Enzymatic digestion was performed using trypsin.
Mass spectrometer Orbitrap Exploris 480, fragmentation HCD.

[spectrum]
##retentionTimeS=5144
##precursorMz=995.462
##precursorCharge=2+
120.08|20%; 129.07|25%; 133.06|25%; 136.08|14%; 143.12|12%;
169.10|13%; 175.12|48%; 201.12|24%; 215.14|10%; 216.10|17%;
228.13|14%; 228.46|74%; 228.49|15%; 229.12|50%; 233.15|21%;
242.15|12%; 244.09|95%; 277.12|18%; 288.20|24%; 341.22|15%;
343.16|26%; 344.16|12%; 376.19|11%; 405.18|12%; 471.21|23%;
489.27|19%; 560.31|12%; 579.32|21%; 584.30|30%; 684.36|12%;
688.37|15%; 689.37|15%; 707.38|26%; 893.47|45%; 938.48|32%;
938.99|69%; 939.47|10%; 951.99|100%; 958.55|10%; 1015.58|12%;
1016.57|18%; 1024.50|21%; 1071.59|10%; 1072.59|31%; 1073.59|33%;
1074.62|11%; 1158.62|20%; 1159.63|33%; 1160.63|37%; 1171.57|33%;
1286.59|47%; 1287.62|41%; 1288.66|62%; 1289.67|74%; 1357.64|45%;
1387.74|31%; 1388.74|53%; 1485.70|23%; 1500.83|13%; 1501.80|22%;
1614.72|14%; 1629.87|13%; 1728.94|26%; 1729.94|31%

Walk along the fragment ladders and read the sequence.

The precursor m/z of 995.462 at charge 2+ translates to a neutral mass of 1988.909 Da.

Series: y; read from: C-terminus; start: water plus a proton (19.018):
y1 175.12: +156.10 = R
y2 288.20: +113.08 = L/I
y4 579.32: +291.12 = a gap consistent with Q + Y
y5 707.38: +128.06 = Q
y6 893.47: +186.09 = W
y7 1024.50: +131.03 = M
y8 1171.57: +147.07 = F
y9 1286.59: +115.02 = D
y10 1357.64: +71.05 = A
y11 1485.70: +128.06 = Q
The whole peptide (MH+) lies 504.22 above the last y ion, matching an open gap

From the N-terminus, the b series, with one proton (1.007) as its origin:
b2 229.12: +228.11 = a gap consistent with D + L/I, or E + V, or M + P
b3 376.19: +147.07 = F

From b 376.19, y 1485.70 and the neutral mass: 129.03 = E

Result: <gap 228.11>FEQADFMWQ<gap 291.12>LR, incomplete where a mass is shown. L = Leu or Ile.

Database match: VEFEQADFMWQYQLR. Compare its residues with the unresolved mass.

228.11 Da is VE, whose residues add up to 228.111.
291.12 Da is YQ, whose residues add up to 291.122.
Calculated mass 1988.909 Da; observed 1988.909 Da.

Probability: 99%
Peak labels: [(120.08, "Imm-F"), (136.08, "Imm-Y"), (175.12, "y_1"), (201.12, "a_2"), (229.12, "b_2"), (288.20, "y_2"), (376.19, "b_3"), (405.18, "int. FEQ"), (579.32, "y_4"), (707.38, "y_5"), (893.47, "y_6"), (1024.50, "y_7"), (1171.57, "y_8"), (1286.59, "y_9"), (1357.64, "y_10"), (1485.70, "y_11"), (1614.72, "y_12")]